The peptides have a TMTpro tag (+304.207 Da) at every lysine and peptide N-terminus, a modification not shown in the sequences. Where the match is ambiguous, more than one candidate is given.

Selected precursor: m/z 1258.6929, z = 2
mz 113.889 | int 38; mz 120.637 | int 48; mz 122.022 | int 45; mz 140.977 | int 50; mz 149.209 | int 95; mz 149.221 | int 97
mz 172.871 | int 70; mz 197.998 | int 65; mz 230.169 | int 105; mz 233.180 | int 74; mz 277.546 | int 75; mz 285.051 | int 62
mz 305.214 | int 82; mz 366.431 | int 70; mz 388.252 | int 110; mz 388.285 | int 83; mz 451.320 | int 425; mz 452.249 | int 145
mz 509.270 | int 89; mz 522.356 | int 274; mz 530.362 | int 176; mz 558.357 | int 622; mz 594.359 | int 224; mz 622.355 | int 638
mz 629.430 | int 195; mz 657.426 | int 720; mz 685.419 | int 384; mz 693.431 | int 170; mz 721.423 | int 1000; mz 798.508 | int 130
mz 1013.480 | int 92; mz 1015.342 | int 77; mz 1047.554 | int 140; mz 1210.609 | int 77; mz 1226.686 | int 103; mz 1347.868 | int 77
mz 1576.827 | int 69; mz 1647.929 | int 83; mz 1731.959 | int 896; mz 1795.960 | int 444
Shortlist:
1) M[+15.9949]GLVPPGTQM[+15.9949]EQLLYAK | 0.99
Modifications: oxidation on M1 and oxidation on M10
Formula: C100[13C]14H188N22[15N]4O32S2
Precursor error: +1.5 ppm
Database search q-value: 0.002
Protein match: Sideroflexin-2 (Sfxn2, Q925N2)
Protein positions: 55-71
Measured neutral mass: 2515.371 Da
Stretches of unproven order: P5-L13
Labelled peaks: 451.320 [y1], 522.356 [y2], 685.419 [y3], 798.508 [y4], 1795.960 [y13], 452.249 [b1], 509.270 [b2], 622.355 [b3], 721.423 [b4], 1731.959 [y13-CH4SO], 558.357 [b3-CH4SO], 657.426 [b4-CH4SO], 594.359 [a3], 693.431 [a4], 1226.686 [prec-CH4SO++], 305.214 [tag ion]

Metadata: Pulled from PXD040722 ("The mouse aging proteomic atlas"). Organism of origin: Mus musculus. Sample details: strain: C57BL/6J; genotype: wild type; mixed in run: ages 6, 15, 24 and 30 months. Peptides were generated by digestion with trypsin. Tandem mass spectra were obtained on Orbitrap Fusion Lumos.